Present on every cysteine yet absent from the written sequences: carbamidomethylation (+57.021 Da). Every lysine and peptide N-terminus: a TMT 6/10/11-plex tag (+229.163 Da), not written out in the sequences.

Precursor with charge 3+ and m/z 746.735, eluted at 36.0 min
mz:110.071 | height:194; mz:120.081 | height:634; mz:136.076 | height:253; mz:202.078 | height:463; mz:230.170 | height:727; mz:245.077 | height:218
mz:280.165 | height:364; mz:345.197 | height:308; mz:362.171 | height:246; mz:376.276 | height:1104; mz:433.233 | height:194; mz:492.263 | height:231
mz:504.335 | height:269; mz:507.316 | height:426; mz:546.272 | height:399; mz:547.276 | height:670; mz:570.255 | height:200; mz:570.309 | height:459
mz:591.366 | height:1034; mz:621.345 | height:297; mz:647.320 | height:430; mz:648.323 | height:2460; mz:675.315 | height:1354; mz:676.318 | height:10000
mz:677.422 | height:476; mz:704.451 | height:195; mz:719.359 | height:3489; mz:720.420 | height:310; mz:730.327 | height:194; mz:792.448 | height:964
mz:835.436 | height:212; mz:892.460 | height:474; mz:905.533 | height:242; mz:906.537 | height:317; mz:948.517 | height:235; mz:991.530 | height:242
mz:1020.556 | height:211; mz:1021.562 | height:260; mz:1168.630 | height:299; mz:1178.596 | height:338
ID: YVEVN[Deamidated]GVGEIDEISQK, 90%
PTMs: deamidation on N5; Formula: C93[13C]8H162N20[15N]2O34; Monoisotopic mass: 2237.1833 Da; Intensity explained: 17%; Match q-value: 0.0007; Neutral mass: 2237.183 Da
Ions assigned: 136.076 -> imm. Y; 230.170 -> intact tag; 376.276 -> y1; 504.335 -> y2; 591.366 -> y3; 621.345 -> b3; 704.451 -> y4; 720.420 -> b4; 835.436 -> b5; 892.460 -> b6; 948.517 -> y6; 991.530 -> b7

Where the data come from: Organism: Chryseobacterium sp. P567. Protein cleavage by trypsin. MS2 spectra: HCD, acquired on Orbitrap Exploris 480.